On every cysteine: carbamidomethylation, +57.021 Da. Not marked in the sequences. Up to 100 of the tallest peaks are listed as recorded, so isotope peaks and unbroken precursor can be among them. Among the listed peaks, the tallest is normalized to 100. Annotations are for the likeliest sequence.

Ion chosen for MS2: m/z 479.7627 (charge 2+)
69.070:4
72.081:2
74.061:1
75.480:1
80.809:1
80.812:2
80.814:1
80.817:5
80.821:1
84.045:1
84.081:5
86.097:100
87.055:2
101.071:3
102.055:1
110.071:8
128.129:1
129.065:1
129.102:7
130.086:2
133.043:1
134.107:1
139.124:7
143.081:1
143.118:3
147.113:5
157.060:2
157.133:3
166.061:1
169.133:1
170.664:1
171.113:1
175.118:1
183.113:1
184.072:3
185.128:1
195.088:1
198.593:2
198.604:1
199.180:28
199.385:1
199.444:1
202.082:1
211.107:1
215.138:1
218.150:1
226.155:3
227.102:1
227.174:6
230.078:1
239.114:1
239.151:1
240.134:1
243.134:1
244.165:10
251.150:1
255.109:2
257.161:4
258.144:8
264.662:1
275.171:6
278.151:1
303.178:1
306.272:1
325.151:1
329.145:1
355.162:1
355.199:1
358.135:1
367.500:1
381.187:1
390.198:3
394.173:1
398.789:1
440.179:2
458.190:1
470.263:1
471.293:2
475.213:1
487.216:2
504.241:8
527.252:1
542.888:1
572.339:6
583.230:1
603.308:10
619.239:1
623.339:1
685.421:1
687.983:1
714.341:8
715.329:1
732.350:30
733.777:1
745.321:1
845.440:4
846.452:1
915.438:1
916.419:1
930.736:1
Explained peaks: 147.113 [y1 +K] | 275.171 [y2 +Q] | 390.198 [y3 +D] | 504.241 [y4 +N] | 603.308 [y5 +V] | 732.350 [y6 +E] | 845.440 [y7 +I] | 227.174 [b2 +II] | 129.102 [y1-H2O] | 130.086 [y1-NH3] | 257.161 [y2-H2O] | 258.144 [y2-NH3] | 487.216 [y4-NH3] | 714.341 [y6-H2O] | 715.329 [y6-NH3] | 199.180 [a2] | 202.082 [int ND-CO] | 215.138 [int IE-CO] | 230.078 [int ND] | 243.134 [int IE] | 329.145 [int VND] | 358.135 [int NDQ] | 458.190 [int EVND] | 72.081 [immonium V] | 84.045 [immonium E-H2O] | 84.081 [immonium K-NH3] | 86.097 [immonium L/I] | 87.055 [immonium N] | 101.071 [immonium Q] | 102.055 [immonium E]
Proposed peptide: IIEVNDQK (confidence 99%)
Formula: C41H71N11O15; Error: -2.4 ppm; Matched intensity: 71%; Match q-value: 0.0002; Protein's organism: Schistosoma mansoni; Measured neutral mass: 957.511 Da; Order not shown by the fragments: none

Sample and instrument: Species of origin: Schistosoma mansoni. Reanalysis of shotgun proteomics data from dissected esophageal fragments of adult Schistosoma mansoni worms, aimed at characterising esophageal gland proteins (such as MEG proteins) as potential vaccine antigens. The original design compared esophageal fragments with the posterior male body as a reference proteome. Sample conditions: material: esophageal fragment of adult worm; time: adult, 45 days after mouse infection. Peptides were produced with trypsin as the protease. Source instrument: Q Exactive HF.